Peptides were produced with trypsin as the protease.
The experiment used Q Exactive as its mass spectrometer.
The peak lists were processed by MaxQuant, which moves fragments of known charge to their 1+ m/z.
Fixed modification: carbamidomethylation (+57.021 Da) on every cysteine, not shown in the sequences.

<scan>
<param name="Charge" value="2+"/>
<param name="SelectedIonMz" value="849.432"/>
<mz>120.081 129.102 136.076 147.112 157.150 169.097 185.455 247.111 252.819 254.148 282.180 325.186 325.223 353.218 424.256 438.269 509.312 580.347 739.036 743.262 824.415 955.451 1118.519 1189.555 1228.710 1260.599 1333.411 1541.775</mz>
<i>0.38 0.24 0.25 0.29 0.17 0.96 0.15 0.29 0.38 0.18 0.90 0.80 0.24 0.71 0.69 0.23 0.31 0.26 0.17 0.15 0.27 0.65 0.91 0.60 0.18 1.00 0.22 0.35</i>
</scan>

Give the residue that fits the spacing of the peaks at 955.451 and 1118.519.
Peak-to-peak difference 163.068; matches tyrosine (Y), residue mass 163.063.

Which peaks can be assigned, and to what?
147.112 -> y1; 824.415 -> y7; 955.451 -> y8; 1118.519 -> y9; 1189.555 -> y10; 1260.599 -> y11; 1541.775 -> y14; 254.148 -> b2; 325.186 -> b3; 438.269 -> b4; 509.312 -> b5; 580.347 -> b6; 129.102 -> a1; 169.097 -> int PA; 282.180 -> int PAI; 353.218 -> int PAIA; 424.256 -> int PAIAA; 120.081 -> immonium F; 136.076 -> immonium Y

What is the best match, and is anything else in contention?
[Carbamyl]-LPAIAAYMSSNEFIK - 90%

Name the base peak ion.
What appears at m/z 1260.599 is y11, namely the last 11 residues (AAYMSSNEFIK), charge 1+.

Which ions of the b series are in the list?
b2, b3, b4, b5 and b6.

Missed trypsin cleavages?
Missed sites: 0.

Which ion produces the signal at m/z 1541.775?
The signal at m/z 1541.775 is annotated y14: the last 14 residues (PAIAAYMSSNEFIK), charge 1+.